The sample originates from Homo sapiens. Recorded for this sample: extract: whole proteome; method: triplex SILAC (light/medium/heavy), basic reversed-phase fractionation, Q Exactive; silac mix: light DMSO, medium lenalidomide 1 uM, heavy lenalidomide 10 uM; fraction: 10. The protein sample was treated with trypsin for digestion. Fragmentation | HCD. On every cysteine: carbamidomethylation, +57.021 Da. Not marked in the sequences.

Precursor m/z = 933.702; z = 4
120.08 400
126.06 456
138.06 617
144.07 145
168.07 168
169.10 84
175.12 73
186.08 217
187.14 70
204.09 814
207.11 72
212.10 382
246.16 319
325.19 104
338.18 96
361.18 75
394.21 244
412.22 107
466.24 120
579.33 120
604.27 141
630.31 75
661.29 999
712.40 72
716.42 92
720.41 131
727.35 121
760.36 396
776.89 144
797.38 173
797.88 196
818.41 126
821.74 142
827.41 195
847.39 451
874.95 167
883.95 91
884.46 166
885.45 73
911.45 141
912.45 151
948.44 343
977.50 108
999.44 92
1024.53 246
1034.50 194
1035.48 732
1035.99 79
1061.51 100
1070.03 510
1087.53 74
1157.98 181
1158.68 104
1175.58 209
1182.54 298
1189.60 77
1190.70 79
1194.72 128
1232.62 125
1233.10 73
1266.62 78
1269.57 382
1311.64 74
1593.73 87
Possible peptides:
1) SIHQLTCALKEGDVTIGEDAPNLSFSTSVGNEDAR | very high
Modifications: only the fixed ones
Monoisotopic mass: 3730.7744 Da
Cleavages seen: 24 of 34
Protein: Serologically defined colon cancer antigen 8 (SDCCAG8, Q86SQ7)
Residues: 28-62
Stretches of unproven order: S1-H3, T6-A8, K10-D13, E18-D19, P21-N22, N31-E32
Peaks accounted for: y6 661.29, y10 1035.48, b20^2 1070.03, y8 847.39, immonium F 120.08, y7 760.36, PN internal 212.10, y12 1269.57, y9 948.44, y2 246.16, y11 1182.54, b9 1024.53, b22^2 1175.58, y15^2 iso1 797.88, b15^2 827.41, b19^2 1034.50, y15^2 797.38, b16-H2O^2 874.95, b16^2 iso1 884.46, b17^2 912.45, b14^2 776.89, b23^3 821.74, b8 911.45, y5 604.27, b15-H2O^2 818.41, b13^2 727.35, b4 466.24, b5 579.33, PNLS internal 412.22, PNL internal 325.19, b20-NH3^2 1061.51, b3 338.18, b16^2 883.95, y15 1593.73, AP internal 169.10, b24-H2O^2 1266.62, y3 361.18, y1 175.12